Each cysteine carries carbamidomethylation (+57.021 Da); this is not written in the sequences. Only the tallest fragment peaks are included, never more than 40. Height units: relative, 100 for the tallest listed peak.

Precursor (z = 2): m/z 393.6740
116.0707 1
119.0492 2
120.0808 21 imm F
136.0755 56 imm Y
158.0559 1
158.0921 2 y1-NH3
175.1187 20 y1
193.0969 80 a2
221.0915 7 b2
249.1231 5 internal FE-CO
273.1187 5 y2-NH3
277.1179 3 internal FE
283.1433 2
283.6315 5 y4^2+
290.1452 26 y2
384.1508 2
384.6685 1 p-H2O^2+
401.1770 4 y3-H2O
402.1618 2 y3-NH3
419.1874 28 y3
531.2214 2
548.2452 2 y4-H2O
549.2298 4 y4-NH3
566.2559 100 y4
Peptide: GYFEDR
Estimated probability: 95%
Next best: -
Modifications: none
Calculated mass: 785.3344 Da
Mass error: -1.2 ppm
Share of listed intensity explained: 97%
Bond coverage: 4 of 5
Organism: Homo sapiens

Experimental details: organism=Homo sapiens. Protein digestion was performed with trypsin. Acquired with HCD fragmentation.